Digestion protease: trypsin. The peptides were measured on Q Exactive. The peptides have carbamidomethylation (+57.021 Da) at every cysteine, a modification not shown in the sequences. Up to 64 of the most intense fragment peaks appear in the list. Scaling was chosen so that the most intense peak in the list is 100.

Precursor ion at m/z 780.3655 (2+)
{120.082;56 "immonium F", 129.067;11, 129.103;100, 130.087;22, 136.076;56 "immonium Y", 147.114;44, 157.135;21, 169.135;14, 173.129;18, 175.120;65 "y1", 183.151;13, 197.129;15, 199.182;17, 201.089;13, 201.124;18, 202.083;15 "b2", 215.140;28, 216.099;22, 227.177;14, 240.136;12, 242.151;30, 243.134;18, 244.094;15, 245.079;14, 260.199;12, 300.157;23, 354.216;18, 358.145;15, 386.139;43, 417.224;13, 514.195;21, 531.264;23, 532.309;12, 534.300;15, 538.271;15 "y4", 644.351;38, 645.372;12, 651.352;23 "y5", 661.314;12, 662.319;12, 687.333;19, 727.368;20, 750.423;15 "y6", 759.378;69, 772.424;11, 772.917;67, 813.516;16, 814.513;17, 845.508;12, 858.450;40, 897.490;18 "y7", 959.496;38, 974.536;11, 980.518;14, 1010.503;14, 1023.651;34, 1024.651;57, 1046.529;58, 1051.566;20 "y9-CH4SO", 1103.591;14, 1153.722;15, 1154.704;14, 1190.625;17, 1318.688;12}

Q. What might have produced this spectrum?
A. NSNEAM(ox)FVIEAYR, probability 99%

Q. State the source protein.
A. AT3g15450/MJK13_11 (MJK13.11, Q9LE80), residues 101 to 113 (not unique: other genes encoding it, 4).

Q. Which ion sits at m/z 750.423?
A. That's y6 at m/z 750.423, in other words the last 6 residues (VIEAYR), charge 1+.

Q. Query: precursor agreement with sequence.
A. +5.0 ppm, based on a calculated m/z of 780.3616.